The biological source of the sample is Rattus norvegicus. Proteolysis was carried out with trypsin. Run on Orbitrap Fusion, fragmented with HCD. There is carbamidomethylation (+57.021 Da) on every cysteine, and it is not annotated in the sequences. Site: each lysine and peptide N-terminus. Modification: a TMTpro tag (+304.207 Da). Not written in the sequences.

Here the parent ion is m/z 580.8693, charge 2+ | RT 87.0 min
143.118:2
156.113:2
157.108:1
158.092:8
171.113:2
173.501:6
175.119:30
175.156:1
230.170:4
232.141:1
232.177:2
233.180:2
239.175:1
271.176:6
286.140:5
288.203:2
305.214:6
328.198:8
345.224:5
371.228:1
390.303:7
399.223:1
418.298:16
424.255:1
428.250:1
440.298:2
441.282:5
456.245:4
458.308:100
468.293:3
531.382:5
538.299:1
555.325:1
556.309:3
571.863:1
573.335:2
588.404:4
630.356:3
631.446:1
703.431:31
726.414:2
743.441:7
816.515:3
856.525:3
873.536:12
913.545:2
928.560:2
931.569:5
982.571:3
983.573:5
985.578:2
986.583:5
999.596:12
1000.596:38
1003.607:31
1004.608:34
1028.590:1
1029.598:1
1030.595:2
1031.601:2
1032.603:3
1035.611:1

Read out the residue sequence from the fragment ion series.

The precursor's neutral mass is 1159.724 Da, given m/z 580.8693 and charge 2+.

y ladder (C-terminus first), start = water + proton (19.018):
y1 175.119: +156.101 = R
y2 288.203: +113.084 = L/I
y3 345.224: +57.021 = G
y4 458.308: +113.084 = L/I
y5 573.335: +115.027 = D
y6 630.356: +57.021 = G
y7 743.441: +113.085 = L/I
From the last y ion up to MH+: 417.29 = L/I with the terminal +304.21

The b series is read from the N-terminus and starts from a proton (1.007):
b1 418.298: +417.291 = L/I with the terminal +304.21
b2 531.382: +113.084 = L/I
b3 588.404: +57.022 = G
b4 703.431: +115.027 = D
b5 816.515: +113.084 = L/I
b6 873.536: +57.021 = G
The gap from the last b ion to the whole peptide (MH+, less water) is 269.18, which corresponds to possibly L/I + R

Match = LLGDLGLR, mass (calc.) = 1159.725 Da. Note that the steps do not separate L from I.

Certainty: very high
Identified fragments: y1 = 175.119, y2 = 288.203, y3 = 345.224, y4 = 458.308, y5 = 573.335, y6 = 630.356, y7 = 743.441, b1 = 418.298, b2 = 531.382, b3 = 588.404, b4 = 703.431, b5 = 816.515, b6 = 873.536, y1-H2O = 157.108, y1-NH3 = 158.092, y2-NH3 = 271.176, y3-NH3 = 328.198, y4-H2O = 440.298, y4-NH3 = 441.282, y5-H2O = 555.325, y5-NH3 = 556.309, y7-NH3 = 726.414, a1 = 390.303, precursor-H2O++ = 571.863, internal-LG-CO = 143.118, internal-LG = 171.113, internal-LGD = 286.140, internal-LGDL = 399.223, tag ion = 305.214